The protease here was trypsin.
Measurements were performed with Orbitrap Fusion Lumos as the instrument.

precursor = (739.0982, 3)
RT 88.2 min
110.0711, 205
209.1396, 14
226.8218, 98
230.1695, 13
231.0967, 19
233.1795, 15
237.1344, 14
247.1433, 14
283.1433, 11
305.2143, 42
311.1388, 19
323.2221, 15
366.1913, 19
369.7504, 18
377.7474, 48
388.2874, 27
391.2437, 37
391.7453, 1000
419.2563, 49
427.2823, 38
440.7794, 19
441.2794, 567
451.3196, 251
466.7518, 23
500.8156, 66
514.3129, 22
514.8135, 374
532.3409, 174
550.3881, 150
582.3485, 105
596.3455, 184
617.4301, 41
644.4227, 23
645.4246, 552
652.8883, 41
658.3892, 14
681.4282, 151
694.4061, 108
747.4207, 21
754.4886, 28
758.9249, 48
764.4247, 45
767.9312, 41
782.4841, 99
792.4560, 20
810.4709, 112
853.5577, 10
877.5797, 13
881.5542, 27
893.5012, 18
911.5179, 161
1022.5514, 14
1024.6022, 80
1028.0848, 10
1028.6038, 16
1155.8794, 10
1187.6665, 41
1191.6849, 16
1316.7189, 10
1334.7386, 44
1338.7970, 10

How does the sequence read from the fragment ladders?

The precursor ion (m/z 739.0982, charge 3+) has a neutral mass of 2214.273 Da.

y ions, from the C-terminus, starting at water plus a proton (19.018):
y1 451.3196: +432.3018 = K(+304.21)
y2 550.3881: +99.0685 = V
y3 681.4282: +131.0401 = M
y4 810.4709: +129.0427 = E
y5 911.5179: +101.0470 = T
y6 1024.6022: +113.0843 = L/I
y7 1187.6665: +163.0643 = Y
y8 1334.7386: +147.0721 = F
Mass difference, last y ion to MH+: 880.54 = residues not identified by this step

b ladder from the N-terminus, baseline proton = 1.007:
b1 419.2563: +418.2490 = N with the terminal +304.21
b2 532.3409: +113.0846 = L/I
b3 645.4246: +113.0837 = L/I
b4 782.4841: +137.0595 = H
b5 881.5542: +99.0701 = V
b7 1191.6849: +310.1307 = maybe F + Y; order not shown

It matches [+304.2071]-NLIHVFYLTEMVK[+304.2071], which is 2214.273 Da by calculation. The masses do not tell L from I, so that choice is not read from the ladders.

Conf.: 99%
Ion assignments: imm H = 110.0711, int. HV-CO = 209.1396, int. TE = 231.0967, int. HV = 237.1344, int. VF = 247.1433, int. FY-CO = 283.1433, intact tag = 305.2143, int. FY = 311.1388, b4 2+ = 391.7453, b1 = 419.2563, b5 2+ = 441.2794, y1 = 451.3196, b6 2+ = 514.8135, b2 = 532.3409, y2 = 550.3881, b7 2+ = 596.3455, a3 = 617.4301, b3 = 645.4246, b8 2+ = 652.8883, y3 = 681.4282, b9-H2O 2+ = 694.4061, a4 = 754.4886, b10-H2O 2+ = 758.9249, b10 2+ = 767.9312, b4 = 782.4841, y4-H2O = 792.4560, y4 = 810.4709, a5 = 853.5577, b5 = 881.5542, y5-H2O = 893.5012, y5 = 911.5179, y6 = 1024.6022, y7 = 1187.6665, b7 = 1191.6849, y8-H2O = 1316.7189, y8 = 1334.7386